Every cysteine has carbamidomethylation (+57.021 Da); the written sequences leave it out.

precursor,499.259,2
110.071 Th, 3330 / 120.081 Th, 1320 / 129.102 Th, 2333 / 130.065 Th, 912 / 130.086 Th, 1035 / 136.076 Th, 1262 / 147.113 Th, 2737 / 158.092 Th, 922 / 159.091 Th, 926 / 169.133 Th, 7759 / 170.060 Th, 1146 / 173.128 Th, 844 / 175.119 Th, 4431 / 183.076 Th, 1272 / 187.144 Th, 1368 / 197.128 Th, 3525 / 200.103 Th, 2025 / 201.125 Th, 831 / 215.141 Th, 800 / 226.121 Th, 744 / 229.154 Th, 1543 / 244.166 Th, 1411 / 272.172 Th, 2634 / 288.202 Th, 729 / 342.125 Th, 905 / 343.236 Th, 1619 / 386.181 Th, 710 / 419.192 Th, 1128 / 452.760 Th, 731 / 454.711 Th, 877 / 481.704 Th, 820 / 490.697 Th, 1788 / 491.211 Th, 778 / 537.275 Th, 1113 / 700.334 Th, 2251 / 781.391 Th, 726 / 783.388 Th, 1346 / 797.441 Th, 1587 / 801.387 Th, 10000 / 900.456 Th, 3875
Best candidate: PVTYQAYR
Confidence: secure
Molecular formula: C46H68N12O13; Cleavages seen: 5 of 7; Protein: BCL2 like 13 (BCL2L13, A0AAA9SC71); Organism: Bos taurus; Precursor neutral mass: 996.503 Da
Assignments: {"801.387": "y6", "169.133": "a2", "175.119": "y1", "900.456": "y7", "197.128": "b2", "700.334": "y5", "200.103": "int QA", "136.076": "Y immonium", "537.275": "y4", "158.092": "y1-NH3", "173.128": "int VT-CO", "201.125": "int VT"}

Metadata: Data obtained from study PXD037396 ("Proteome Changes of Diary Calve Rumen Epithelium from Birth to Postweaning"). This one is from Bos taurus. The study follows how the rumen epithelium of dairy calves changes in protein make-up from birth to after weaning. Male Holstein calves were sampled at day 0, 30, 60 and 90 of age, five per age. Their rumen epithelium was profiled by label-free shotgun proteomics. The proteins underwent trypsin digestion. Fragment spectra were generated by HCD and measured on Q Exactive HF.